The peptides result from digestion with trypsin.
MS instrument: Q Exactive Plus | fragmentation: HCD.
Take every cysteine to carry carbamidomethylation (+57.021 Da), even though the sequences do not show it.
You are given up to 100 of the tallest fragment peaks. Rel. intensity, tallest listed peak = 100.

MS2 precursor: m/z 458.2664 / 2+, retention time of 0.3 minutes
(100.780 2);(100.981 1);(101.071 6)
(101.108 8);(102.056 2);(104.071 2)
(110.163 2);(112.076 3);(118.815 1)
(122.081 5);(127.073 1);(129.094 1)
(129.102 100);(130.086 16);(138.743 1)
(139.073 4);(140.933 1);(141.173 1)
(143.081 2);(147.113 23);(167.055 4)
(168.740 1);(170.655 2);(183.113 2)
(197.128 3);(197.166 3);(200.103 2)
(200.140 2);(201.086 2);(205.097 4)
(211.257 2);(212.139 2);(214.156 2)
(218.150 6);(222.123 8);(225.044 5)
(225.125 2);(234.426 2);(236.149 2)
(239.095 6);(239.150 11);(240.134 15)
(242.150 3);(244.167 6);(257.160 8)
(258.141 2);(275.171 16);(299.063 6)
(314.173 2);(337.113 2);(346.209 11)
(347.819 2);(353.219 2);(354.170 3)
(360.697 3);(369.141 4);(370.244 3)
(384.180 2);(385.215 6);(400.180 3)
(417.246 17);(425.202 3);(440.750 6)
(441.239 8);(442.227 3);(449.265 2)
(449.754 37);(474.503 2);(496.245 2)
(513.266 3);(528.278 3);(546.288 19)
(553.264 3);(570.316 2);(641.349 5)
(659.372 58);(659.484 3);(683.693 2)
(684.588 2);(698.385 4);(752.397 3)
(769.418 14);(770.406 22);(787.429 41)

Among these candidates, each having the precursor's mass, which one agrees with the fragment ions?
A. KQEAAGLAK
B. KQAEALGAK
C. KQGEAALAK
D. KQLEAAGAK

Choose D, KQLEAAGAK. Ion types: b and y; matched: 9 for A, 11 for B, 8 for C and 13 for D.

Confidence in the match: 99%
Peak labels:
- imm(Q), 101.07
- a1, 101.11
- imm(E), 102.06
- y1-H2O, 129.10
- y1-NH3, 130.09
- internal AA, 143.08
- y1, 147.11
- internal AAG, 200.10
- y2-H2O, 200.14
- internal EA, 201.09
- internal QL-CO, 214.16
- y2, 218.15
- b2-H2O, 239.15
- b2-NH3, 240.13
- internal QL, 242.15
- b2, 257.16
- y3-NH3, 258.14
- y3, 275.17
- internal LEA, 314.17
- y4, 346.21
- b3-NH3, 353.22
- b3, 370.24
- b8^2, 385.22
- y5, 417.25
- internal QLEA, 442.23
- precursor-H2O^2, 449.27
- precursor-NH3^2, 449.75
- y6-H2O, 528.28
- y6, 546.29
- y7, 659.37
- b7, 698.39
- b8-NH3, 752.40
- b8, 769.42
- y8-NH3, 770.41
- y8, 787.43